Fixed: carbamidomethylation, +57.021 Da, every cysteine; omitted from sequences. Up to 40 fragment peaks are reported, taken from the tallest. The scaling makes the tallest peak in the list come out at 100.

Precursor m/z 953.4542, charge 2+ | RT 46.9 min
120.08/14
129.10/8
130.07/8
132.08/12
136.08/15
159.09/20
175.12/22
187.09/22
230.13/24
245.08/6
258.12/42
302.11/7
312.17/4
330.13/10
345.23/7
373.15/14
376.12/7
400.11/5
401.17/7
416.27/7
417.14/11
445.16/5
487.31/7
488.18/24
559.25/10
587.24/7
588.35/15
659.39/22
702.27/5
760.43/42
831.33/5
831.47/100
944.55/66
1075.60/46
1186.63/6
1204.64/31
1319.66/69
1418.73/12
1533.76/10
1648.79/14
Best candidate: AWDDVDEMIATATAAAVR [confident, 99%]
Modified residues: none | Formula: C81H128N22O29S | Error: +0.0 ppm | Share of listed intensity explained: 87% | Bonds covered: 15 of 17 | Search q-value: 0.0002 | Observed mass: 1904.894 Da
Explained peaks: 159.09 -> W immonium, 175.12 -> y1, 230.13 -> a2, 245.08 -> internal-DE, 258.12 -> b2, 330.13 -> internal-DDV, 345.23 -> y3, 373.15 -> b3, 376.12 -> internal-DEM, 416.27 -> y4, 417.14 -> internal-WDD, 445.16 -> internal-DDVD, 487.31 -> y5, 488.18 -> b4, 559.25 -> a5, 587.24 -> b5, 588.35 -> y6, 659.39 -> y7, 702.27 -> b6, 760.43 -> y8, 831.33 -> b7, 831.47 -> y9, 944.55 -> y10, 1075.60 -> y11, 1186.63 -> y12-H2O, 1204.64 -> y12, 1319.66 -> y13, 1418.73 -> y14, 1533.76 -> y15, 1648.79 -> y16

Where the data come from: Peptides were produced with trypsin as the protease. Mass spectrometer: Q Exactive HF. Fragmentation method: HCD.